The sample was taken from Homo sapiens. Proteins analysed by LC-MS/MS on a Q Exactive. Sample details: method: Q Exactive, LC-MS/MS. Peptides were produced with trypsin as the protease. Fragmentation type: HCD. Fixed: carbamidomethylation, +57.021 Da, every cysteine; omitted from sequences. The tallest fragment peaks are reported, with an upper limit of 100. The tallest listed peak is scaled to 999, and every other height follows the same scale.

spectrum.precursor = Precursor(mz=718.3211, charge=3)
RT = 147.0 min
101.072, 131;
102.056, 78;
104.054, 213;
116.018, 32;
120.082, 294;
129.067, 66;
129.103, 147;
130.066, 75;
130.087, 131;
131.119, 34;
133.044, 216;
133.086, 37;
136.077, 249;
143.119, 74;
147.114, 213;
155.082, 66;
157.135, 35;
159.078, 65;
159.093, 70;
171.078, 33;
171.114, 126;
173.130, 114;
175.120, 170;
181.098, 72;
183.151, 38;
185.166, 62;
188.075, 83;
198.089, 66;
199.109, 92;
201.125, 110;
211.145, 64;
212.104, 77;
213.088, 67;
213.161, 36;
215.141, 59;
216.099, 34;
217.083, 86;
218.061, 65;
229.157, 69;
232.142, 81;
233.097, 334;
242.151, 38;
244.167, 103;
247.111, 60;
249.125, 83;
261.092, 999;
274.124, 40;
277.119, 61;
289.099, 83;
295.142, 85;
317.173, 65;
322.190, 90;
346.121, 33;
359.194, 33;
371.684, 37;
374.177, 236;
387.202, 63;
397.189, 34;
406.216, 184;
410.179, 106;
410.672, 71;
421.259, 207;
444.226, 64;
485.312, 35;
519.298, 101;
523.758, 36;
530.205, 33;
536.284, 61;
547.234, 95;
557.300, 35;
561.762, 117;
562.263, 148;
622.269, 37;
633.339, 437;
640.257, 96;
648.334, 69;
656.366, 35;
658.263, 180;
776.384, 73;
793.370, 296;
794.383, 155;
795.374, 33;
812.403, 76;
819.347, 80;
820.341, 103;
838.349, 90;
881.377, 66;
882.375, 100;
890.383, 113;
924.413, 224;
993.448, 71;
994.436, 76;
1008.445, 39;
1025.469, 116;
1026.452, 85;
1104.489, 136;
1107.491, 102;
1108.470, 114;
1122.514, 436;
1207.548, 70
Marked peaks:
| m/z | ion |
|---|---|
| 261.092 | b2 |
| 633.339 | y5 |
| 1122.514 | y9 |
| 233.097 | a2 |
| 793.370 | y6 |
| 120.082 | imm. F |
| 374.177 | b3 |
| 924.413 | y7 |
| 133.044 | imm. C(cam) |
| 104.054 | imm. M |
| 421.259 | y3 |
| 175.120 | y1 |
| 562.263 | y9++ M+1 |
| 101.072 | imm. Q |
| 171.114 | int PT-CO |
| 561.762 | y9++ |
| 1025.469 | y8 |
| 890.383 | y16++ |
| 199.109 | int PT |
| 322.190 | y2 |
| 289.099 | int CQ |
| 102.056 | imm. E |
| 212.104 | int PGG |
| 181.098 | int PT-H2O |
| 213.088 | int PD |
| 198.089 | int GGT-H2O |
| 155.082 | int PG |
| 881.377 | y16-H2O++ |
| 159.078 | int GT |
| 218.061 | int GC |
| 317.173 | y5++ |
| 211.145 | int LP |
| 536.284 | y4 |
| 183.151 | int LP-CO |
| 216.099 | int GGT |
| 397.189 | y6++ |
| 530.205 | int PGGTGC |
| 346.121 | int GCQ |
Candidate: MELPGGTGCQPTMCPDVFR
Probability correct: 0.99
Lower-ranked matches: none close
Modified residues: only the fixed ones
Chemical formula: C89H141N25O29S4
Error: +9.5 ppm
Protein: Alanine--glyoxylate aminotransferase 2, mitochondrial (AGXT2, Q9BYV1)
Position in protein: 215-233
Species: Homo sapiens
Order not shown by the fragments: M1-E2, P4-Q10